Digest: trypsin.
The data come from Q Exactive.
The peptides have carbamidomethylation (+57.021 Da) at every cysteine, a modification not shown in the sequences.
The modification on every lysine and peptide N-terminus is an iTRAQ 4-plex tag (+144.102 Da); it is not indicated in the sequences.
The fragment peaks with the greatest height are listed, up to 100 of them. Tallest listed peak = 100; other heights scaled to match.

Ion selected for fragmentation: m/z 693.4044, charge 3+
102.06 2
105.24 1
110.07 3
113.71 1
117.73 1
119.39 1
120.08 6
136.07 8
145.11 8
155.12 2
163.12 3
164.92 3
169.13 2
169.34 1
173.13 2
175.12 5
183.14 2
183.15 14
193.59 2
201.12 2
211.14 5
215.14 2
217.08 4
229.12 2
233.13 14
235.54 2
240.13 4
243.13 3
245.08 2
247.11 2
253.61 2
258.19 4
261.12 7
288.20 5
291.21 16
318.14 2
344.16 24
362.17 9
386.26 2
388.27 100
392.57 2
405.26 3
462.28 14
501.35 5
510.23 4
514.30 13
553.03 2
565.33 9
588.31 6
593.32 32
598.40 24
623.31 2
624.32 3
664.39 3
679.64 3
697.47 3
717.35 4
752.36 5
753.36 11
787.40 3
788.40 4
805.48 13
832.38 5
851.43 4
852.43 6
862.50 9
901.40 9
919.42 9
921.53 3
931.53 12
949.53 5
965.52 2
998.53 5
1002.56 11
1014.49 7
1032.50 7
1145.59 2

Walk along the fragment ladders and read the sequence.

For precursor m/z 693.4044 and charge 3+: neutral mass 2077.191 Da.

y fragments, read from the C-terminus, starting with one water and one proton (19.018):
y1 291.21: +272.19 = K(+144.10)
y2 388.27: +97.06 = P
y3 501.35: +113.08 = L/I
y4 598.40: +97.05 = P
y5 697.47: +99.07 = V
Spacing between the final y ion and MH+: 1380.73 = residues left unassigned

For the b series, read from the N-terminus and start from a proton (1.007):
b1 258.19: +257.18 = L/I with the terminal +144.10
b2 405.26: +147.07 = F
b3 462.28: +57.02 = G
b4 593.32: +131.04 = M
b6 805.48: +212.16 = a gap that fits L/I + V (order open)
b7 862.50: +57.02 = G
b8 949.53: +87.03 = S

Between the cleavages of b 949.53 and y 697.47, by the precursor mass: 432.21 = residues left unassigned

Sequence with mass gaps: LFGM{212.16}GS{432.21}VPLPK. L stands for leucine or isoleucine, which have the same mass.

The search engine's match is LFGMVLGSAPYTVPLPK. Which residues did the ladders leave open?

VL weighs 212.152, for the gap of 212.16.
APYT weighs 432.201, for the gap of 432.21.
Peptide mass: 2077.189 Da (calculated).

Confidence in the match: 0.99
Fragment annotation: imm F at 120.08; imm Y at 136.07; intact tag at 145.11; internal TV-CO at 173.13; internal PL-CO at 183.15; internal TV at 201.12; internal PL at 211.14; internal PY-CO at 233.13; b1 at 258.19; internal PY at 261.12; y1 at 291.21; internal PYT-H2O at 344.16; internal PYT at 362.17; y2 at 388.27; b2 at 405.26; b3 at 462.28; y3 at 501.35; a4 at 565.33; b4 at 593.32; y4 at 598.40; y5 at 697.47; b6 at 805.48; b7 at 862.50; a8 at 921.53; b8-H2O at 931.53; b8 at 949.53; b9-H2O at 1002.56